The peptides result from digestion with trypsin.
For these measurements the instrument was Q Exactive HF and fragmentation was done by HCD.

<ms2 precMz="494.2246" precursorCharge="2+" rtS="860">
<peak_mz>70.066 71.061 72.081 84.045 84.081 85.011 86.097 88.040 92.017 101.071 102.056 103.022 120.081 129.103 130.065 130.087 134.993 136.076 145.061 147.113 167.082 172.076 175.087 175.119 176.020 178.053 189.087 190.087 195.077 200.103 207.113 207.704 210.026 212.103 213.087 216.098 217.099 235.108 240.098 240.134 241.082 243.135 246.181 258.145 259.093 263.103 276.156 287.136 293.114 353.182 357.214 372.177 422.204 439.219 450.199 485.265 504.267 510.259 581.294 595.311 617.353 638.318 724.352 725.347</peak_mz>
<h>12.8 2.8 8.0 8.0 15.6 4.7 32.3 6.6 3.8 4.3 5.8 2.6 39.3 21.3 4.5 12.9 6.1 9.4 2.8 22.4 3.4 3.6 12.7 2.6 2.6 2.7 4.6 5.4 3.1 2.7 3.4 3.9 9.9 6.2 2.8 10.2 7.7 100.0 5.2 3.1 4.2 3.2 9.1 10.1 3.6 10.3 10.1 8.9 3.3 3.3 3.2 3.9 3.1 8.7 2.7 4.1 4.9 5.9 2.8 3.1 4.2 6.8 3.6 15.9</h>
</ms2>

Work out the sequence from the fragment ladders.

The precursor is at m/z 494.2246, its charge is 2+, and its neutral mass is 986.435 Da.

Starting from water plus a proton (19.018), the y series reads from the C-terminus:
y1 147.113: +128.095 = K
y2 276.156: +129.043 = E
y3 439.219: +163.063 = Y
y4 510.259: +71.040 = A
y5 581.294: +71.035 = A
y6 638.318: +57.024 = G
y7 725.347: +87.029 = S
Remaining mass between the last y ion and MH+: 262.09 = a mass that would fit D + F, or M + M

The steps fix <262.09>SGAAYEK, where a mass stands for residues that they leave open.

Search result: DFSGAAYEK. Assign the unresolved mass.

The gap of 262.09 is DF, calculated 262.095.
Calculated mass 986.435 Da; observed 986.435 Da.

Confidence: firm, 99%
Identified fragments: 147.113 -> y1 +K, 276.156 -> y2 +E, 439.219 -> y3 +Y, 510.259 -> y4 +A, 581.294 -> y5 +A, 638.318 -> y6 +G, 725.347 -> y7 +S, 263.103 -> b2 +DF, 129.103 -> y1-H2O, 130.087 -> y1-NH3, 258.145 -> y2-H2O, 88.040 -> a1, 235.108 -> a2, 145.061 -> SG internal, 200.103 -> GAA internal, 216.098 -> SGA internal, 287.136 -> SGAA internal, 293.114 -> YE internal, 84.045 -> immonium E-H2O, 84.081 -> immonium K-NH3, 102.056 -> immonium E, 120.081 -> immonium F, 136.076 -> immonium Y